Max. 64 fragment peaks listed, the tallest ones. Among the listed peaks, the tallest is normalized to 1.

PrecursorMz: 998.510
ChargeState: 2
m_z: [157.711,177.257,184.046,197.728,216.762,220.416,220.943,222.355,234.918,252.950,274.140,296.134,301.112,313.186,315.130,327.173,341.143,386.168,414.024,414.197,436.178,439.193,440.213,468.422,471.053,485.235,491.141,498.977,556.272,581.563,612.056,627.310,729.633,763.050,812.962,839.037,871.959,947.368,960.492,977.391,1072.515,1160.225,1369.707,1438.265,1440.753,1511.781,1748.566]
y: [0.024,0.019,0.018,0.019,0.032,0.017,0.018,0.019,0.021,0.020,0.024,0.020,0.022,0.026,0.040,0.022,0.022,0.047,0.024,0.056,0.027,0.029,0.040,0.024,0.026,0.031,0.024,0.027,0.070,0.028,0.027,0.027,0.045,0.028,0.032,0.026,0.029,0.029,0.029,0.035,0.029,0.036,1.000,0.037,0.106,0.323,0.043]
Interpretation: AGADAVAAPELASGAGIEAGAAR (60%)
Observed mass: 1995.005 Da
Peak labels:
ion	m/z
y15	1369.707
y16	1440.753
y17	1511.781
b4	315.130
b5	386.168
b6	485.235
b7	556.272
b8	627.310
int(AVAA)	313.186

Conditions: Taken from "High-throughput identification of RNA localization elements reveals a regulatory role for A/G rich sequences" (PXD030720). Origin (species): Mus musculus. Recorded for this sample: material: RNA pull-down eluate from differentiated neuronal cell lysate; extract: desthiobiotinylated RNA affinity purification. Enzyme used for proteolysis: trypsin. The mass spectrometer was Q Exactive HF. Processing: isotope clusters collapsed and converted to charge 1; other peaks left as measured.